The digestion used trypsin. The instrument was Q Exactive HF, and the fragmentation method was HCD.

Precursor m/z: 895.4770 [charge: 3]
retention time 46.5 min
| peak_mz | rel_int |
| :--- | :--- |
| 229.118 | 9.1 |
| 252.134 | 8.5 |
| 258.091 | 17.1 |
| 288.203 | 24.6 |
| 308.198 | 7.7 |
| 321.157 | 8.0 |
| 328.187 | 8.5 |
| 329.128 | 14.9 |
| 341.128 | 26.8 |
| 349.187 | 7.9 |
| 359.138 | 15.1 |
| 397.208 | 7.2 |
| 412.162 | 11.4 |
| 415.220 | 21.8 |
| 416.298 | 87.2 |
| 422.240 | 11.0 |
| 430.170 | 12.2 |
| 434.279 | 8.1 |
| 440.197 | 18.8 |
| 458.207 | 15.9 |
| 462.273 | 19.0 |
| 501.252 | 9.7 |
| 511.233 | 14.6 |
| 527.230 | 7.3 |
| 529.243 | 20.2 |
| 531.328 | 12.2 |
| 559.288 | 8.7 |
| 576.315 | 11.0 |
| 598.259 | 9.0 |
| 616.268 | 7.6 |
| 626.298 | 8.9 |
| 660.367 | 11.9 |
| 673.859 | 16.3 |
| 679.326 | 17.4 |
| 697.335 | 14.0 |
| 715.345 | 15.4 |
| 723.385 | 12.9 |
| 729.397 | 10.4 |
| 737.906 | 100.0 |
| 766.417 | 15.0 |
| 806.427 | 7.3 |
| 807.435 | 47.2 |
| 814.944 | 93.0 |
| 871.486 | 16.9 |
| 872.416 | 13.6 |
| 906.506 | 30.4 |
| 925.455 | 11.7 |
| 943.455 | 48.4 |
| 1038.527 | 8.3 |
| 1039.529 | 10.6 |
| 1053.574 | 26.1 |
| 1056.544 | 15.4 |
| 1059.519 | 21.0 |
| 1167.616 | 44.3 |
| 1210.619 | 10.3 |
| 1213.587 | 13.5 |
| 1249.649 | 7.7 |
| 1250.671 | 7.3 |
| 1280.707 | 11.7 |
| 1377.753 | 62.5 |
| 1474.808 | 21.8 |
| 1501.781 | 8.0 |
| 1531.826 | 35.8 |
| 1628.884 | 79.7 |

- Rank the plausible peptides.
    APC(+57.02)TVSVLDIPGPPINFVFEDIRK, probability 0.98

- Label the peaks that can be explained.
  * 229.118 = int. LD
* 252.134 = int. PGP
* 258.091 = int. PC(+57.02)
* 308.198 = int. PPI
* 328.187 = int. VLD
* 329.128 = b3
* 341.128 = int. PC(+57.02)T-H2O
* 349.187 = int. PGPP
* 359.138 = int. PC(+57.02)T
* 412.162 = b4-H2O
* 415.220 = int. SVLD
* 416.298 = y3
* 422.240 = int. PPIN
* 458.207 = int. PC(+57.02)TV
* 462.273 = int. PGPPI
* 501.252 = a5
* 511.233 = b5-H2O
* 529.243 = b5
* 531.328 = y4
* 576.315 = int. PGPPIN
* 598.259 = b6-H2O
* 660.367 = y5
* 697.335 = b7-H2O
* 715.345 = b7
* 729.397 = y12-NH3 2+
* 737.906 = y12 2+
* 766.417 = y13 2+
* 806.427 = y14-NH3 2+
* 807.435 = y6
* 814.944 = y14 2+
* 871.486 = y15 2+
* 906.506 = y7
* 943.455 = b9
* 1038.527 = b10-H2O
* 1039.529 = b10-H2O isotope
* 1053.574 = y8
* 1056.544 = b10
* 1167.616 = y9
* 1210.619 = b12
* 1249.649 = y22-H2O 2+
* 1280.707 = y10
* 1377.753 = y11
* 1474.808 = y12
* 1531.826 = y13
* 1628.884 = y14